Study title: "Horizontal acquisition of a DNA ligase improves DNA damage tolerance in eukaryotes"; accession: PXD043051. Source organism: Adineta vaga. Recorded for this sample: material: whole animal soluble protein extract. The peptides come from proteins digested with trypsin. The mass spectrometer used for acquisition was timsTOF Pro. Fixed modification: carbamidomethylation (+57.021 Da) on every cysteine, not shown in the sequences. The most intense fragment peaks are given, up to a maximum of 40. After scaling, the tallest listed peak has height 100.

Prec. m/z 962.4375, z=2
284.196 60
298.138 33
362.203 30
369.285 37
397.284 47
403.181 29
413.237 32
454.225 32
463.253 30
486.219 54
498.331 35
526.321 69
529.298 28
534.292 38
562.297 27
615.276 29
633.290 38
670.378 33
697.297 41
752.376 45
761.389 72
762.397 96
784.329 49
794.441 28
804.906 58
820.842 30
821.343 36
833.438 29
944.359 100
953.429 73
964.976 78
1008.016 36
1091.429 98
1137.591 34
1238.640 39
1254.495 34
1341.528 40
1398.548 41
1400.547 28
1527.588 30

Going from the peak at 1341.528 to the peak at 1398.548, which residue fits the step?
The match is glycine (G): gap 57.020, residue mass 57.021.

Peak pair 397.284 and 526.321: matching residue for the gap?
The step is 129.037; glutamate (E) has residue mass 129.043 and matches it.

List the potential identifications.
  LGILEGSYFCSQDCFK (confidence 0.99)

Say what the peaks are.
- y7, 944.36
- y8, 1091.43
- p-H2O(2+), 953.43
- b5, 526.32
- b3, 284.20
- y6, 784.33
- b4, 397.28
- y11, 1398.55
- y5, 697.30
- y10, 1341.53
- a4, 369.29
- y13(2+) iso1, 821.34
- a5, 498.33
- y9, 1254.50
- b7, 670.38
- internal-GILE, 413.24
- y12, 1527.59
- y13(2+), 820.84
- b8, 833.44
Probable second peptide in the scan: ESVSPWTGASQFLATTNK, charge 2, m/z 962.48; its peaks: y3 362.20, b4 403.18, y4 463.25, y5 534.29, y7 794.44, y11 1137.59, y12 1238.64